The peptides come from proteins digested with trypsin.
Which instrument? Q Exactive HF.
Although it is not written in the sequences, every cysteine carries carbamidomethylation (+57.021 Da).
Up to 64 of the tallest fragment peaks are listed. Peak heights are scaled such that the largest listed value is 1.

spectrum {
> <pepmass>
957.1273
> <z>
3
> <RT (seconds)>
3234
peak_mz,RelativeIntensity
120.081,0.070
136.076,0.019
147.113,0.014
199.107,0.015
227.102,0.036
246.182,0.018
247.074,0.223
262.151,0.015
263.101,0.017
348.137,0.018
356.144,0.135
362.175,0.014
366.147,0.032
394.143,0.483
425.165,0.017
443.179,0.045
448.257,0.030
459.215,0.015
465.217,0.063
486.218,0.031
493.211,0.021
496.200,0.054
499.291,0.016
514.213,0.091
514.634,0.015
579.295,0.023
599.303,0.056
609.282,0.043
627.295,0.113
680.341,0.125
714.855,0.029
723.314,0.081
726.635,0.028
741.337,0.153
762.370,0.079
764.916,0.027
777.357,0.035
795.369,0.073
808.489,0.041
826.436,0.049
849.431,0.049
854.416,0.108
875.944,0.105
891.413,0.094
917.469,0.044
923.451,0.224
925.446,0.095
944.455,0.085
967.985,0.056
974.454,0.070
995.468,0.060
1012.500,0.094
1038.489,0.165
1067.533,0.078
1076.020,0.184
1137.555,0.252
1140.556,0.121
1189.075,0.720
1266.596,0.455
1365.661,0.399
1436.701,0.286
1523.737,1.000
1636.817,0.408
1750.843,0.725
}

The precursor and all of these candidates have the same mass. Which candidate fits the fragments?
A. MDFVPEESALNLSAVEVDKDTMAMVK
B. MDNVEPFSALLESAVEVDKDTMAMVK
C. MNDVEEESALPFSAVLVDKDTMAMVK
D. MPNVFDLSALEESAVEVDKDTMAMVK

Option A.

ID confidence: 99%
Labelled peaks: 147.113 (y1 +K), 246.182 (y2 +V), 448.257 (y4 +AM), 579.295 (y5 +M), 680.341 (y6 +T), 795.369 (y7 +D), 923.451 (y8 +K), 1038.489 (y9 +D), 1137.555 (y10 +V), 1266.596 (y11 +E), 1365.661 (y12 +V), 1436.701 (y13 +A), 1523.737 (y14 +S), 762.370 (y14(2+)), 1636.817 (y15 +L), 1750.843 (y16 +N), 875.944 (y16(2+)), 967.985 (y18(2+) +AL), 1076.020 (y20(2+) +ES), 1140.556 (y21(2+) +E), 1189.075 (y22(2+) +P), 247.074 (b2 +MD), 394.143 (b3 +F), 493.211 (b4 +V), 777.357 (y7-18), 1067.533 (y20-17(2+)), 366.147 (a3), 465.217 (a4), 199.107 (internal-PE-28), 227.102 (internal-PE), 263.101 (internal-DF), 356.144 (internal-PEE), 514.213 (internal-PEESA), 627.295 (internal-PEESAL), 120.081 (imm. F)